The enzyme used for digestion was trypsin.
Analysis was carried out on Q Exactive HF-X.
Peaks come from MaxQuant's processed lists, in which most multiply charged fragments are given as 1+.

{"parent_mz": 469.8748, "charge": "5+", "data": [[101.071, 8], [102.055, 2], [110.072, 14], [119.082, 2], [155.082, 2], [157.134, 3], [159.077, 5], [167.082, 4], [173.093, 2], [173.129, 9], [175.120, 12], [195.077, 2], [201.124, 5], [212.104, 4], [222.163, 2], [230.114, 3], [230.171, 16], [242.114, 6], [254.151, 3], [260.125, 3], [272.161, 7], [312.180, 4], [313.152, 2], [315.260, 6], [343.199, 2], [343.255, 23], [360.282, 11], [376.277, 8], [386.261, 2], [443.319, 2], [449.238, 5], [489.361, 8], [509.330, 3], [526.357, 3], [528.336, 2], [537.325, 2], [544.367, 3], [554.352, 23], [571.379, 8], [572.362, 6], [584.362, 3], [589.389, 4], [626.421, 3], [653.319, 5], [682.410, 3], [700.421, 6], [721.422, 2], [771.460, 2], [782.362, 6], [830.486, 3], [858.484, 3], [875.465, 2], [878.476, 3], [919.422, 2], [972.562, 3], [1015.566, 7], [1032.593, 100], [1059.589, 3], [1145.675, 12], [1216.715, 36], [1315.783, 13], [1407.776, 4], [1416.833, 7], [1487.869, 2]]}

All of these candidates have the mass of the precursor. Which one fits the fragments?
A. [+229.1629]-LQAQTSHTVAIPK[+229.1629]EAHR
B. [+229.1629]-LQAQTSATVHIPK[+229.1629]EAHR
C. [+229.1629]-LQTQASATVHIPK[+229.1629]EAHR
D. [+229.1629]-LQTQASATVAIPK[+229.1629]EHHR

D. A count of matched b and y ions gives 6 for A, 9 for B, 11 for C and 14 for D.

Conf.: very high, 99%
Peak assignments:
y6	1032.59
y8	1216.72
b1	343.26
b3-H2O	554.35
intact tag	230.17
immonium H	110.07
y9	1315.78
y7	1145.68
y1	175.12
int(TV-CO)	173.13
immonium Q	101.07
int(ATV)	272.16
y10	1416.83
y6-NH3	1015.57
b4	700.42
b3	572.36
a1	315.26
int(SAT-H2O)	242.11
int(AS)	159.08
y3	449.24
int(TV)	201.12
y2	312.18
int(QT-H2O)	212.10
b4-H2O	682.41
int(ATV-H2O)	254.15
int(PK[+229.1629]E)	584.36
b6	858.48
int(SAT)	260.13
a3	544.37
int(QT)	230.11
a2	443.32
int(PK[+229.1629]EH)	721.42
int(ATVA)	343.20
y11	1487.87
int(AT-H2O)	155.08
int(AT)	173.09
b5	771.46
immonium E	102.06